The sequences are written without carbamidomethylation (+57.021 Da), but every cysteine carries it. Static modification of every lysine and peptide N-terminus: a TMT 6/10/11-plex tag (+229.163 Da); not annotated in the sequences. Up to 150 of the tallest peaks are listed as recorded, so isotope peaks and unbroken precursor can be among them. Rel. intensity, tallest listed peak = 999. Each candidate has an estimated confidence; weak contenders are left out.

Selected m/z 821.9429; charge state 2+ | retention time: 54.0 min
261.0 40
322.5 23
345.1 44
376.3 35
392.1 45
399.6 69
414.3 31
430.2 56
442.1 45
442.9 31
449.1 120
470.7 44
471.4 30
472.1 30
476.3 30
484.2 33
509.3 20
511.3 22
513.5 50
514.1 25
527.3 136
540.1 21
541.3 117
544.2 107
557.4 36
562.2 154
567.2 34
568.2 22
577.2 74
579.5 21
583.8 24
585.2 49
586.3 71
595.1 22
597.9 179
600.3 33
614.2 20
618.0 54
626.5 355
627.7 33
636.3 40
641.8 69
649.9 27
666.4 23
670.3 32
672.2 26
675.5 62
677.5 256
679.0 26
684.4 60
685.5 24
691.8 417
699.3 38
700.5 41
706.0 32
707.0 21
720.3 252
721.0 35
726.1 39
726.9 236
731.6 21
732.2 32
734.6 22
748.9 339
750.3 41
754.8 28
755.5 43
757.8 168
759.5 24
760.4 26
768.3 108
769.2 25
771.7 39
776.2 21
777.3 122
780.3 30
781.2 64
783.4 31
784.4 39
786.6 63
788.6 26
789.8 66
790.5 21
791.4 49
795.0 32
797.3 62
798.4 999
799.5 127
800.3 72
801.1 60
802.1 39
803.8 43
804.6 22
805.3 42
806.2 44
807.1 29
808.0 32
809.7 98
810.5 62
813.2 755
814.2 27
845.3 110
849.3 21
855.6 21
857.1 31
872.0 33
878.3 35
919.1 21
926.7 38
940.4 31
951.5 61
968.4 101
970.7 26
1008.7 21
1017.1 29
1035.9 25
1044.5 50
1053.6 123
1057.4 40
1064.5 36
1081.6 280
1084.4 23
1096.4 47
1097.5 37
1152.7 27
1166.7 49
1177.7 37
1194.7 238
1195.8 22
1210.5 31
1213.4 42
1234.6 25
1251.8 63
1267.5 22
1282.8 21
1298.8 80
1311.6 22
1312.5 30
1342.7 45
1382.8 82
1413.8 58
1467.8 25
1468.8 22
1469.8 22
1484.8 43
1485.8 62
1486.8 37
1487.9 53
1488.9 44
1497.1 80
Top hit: AERPDGLILGMGGQ (near certain, 99%)
PTMs: only the fixed ones | Chemical formula: C67[13C]4H120N19[15N]O22S | Monoisotopic mass: 1641.8711 Da | Error: +0.1 ppm | Cleavages seen: 11 of 13 | Protein's organism: Mus musculus | Measured neutral mass: 1641.871 Da
Labelled peaks: y3 261.0 | y4 392.1 | b2 430.2 | y5 449.1 | b8^2 541.3 | y6-H2O 544.2 | y6 562.2 | b3 586.3 | b9^2 597.9 | b10^2 626.5 | b11^2 691.8 | b12^2 720.3 | b13^2 748.9 | b5-H2O 780.3 | b5 798.4 | b5+i 799.5 | prec-H2O^2 813.2 | y9 845.3 | b7-NH3 951.5 | b7 968.4 | a8 1053.6 | b8-NH3 1064.5 | b8 1081.6 | b9 1194.7 | b9+i 1195.8 | b10 1251.8 | y13 1342.7 | b11 1382.8

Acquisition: Source organism: Mus musculus. Liver proteomes from male and female mice of 58 Collaborative Cross inbred strains were profiled to study genetic and sex regulation of protein abundance and map protein QTLs. Samples were multiplexed in twelve TMT11plex sets with a pooled reference channel, each fractionated before LC-MS/MS. Recorded for this sample: material: liver; strain: Collaborative Cross inbred strains (mixed); mixed: 10 Collaborative Cross mice of both sexes plus pooled reference channel. Peptides were produced with trypsin as the protease. Peptides were fragmented with CID and the spectra were recorded on Orbitrap Fusion Lumos. MS2 resolution: low (0.5 m/z tolerance).